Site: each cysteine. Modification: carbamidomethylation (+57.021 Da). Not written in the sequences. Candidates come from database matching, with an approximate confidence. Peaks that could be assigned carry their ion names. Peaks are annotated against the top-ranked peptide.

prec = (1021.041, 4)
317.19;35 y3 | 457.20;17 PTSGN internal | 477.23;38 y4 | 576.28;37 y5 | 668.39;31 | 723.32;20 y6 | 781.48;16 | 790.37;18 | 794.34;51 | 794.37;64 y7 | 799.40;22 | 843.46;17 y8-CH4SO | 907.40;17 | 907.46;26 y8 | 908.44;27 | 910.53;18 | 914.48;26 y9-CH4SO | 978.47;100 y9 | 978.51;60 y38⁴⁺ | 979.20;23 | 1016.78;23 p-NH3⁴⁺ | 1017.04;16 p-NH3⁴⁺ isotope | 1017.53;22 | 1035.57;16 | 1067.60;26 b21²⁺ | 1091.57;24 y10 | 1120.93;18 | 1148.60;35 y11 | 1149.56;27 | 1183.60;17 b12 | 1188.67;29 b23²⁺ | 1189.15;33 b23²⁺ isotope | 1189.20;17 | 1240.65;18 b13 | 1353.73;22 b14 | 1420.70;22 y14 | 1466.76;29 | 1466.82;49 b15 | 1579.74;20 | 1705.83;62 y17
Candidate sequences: {"IGVAMLQAAEQAGLIKPDTIILEPTSGNTGIALAM[Oxidation]VCAAR": "90%"}
Modifications: oxidation on M35; Formula: C176H302N48O56S3; Theoretical neutral mass: 4080.1421 Da; Explained intensity: 69%; Bonds covered: 17 of 39; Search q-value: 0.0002; Neutral mass: 4080.135 Da

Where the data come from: Experimental condition: organism: Mycobacterium bovis BCG; medium: Sauton medium; extract: SDS-PAGE gel band, in-gel trypsin digest. Digestion was done with trypsin. Note that the instrument was TripleTOF 5600.